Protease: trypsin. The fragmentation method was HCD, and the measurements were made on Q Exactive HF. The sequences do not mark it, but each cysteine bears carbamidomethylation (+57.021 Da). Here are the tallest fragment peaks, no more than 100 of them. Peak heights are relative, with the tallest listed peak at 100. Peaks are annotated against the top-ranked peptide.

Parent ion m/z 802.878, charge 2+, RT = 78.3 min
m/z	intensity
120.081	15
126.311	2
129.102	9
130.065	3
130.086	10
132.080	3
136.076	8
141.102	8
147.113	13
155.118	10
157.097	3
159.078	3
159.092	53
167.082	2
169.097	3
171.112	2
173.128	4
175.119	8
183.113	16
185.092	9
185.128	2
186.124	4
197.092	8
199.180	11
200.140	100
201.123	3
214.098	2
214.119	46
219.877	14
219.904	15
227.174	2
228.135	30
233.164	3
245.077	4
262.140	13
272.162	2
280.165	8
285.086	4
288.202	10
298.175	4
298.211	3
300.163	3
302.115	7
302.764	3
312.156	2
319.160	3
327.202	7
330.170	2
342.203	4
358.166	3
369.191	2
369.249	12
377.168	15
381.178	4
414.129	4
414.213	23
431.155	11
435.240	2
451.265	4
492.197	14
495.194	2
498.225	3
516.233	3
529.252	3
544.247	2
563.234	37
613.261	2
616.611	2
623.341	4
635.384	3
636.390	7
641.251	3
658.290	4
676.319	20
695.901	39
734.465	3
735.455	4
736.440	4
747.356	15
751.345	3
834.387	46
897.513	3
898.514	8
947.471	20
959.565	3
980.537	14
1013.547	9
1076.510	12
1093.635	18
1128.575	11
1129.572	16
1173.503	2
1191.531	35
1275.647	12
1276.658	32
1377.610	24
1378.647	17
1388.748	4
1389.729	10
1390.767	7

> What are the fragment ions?
m/z 147.113: y1
m/z 262.140: y2
m/z 377.168: y3
m/z 492.197: y4
m/z 563.234: y5
m/z 676.319: y6
m/z 747.356: y7
m/z 834.387: y8
m/z 947.471: y9
m/z 1076.510: y10
m/z 1191.531: y11
m/z 1377.610: y12
m/z 228.135: b2
m/z 414.213: b3
m/z 658.290: b5
m/z 129.102: y1-18
m/z 130.086: y1-17
m/z 641.251: b5-17
m/z 200.140: a2
m/z 159.078: SA internal
m/z 173.128: IS-28 internal
m/z 183.113: IS-18 internal
m/z 185.128: AI internal
m/z 201.123: IS internal
m/z 245.077: DE internal
m/z 272.162: ISA internal
m/z 302.115: WD internal
m/z 312.156: EIS-18 internal
m/z 330.170: EIS internal
m/z 431.155: WDE internal
m/z 159.092: imm. W

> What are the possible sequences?
NLWDEISAIADDDK
Probability correct: 99%

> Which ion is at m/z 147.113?
The ion observed at m/z 147.113 is y1. It represents the last residue (K), charge 1+.

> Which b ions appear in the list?
b2, b3 and b5.

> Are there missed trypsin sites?
No missed sites.

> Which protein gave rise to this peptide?
GH15296p (Scp1, Q8MSI2), residues 60 to 73.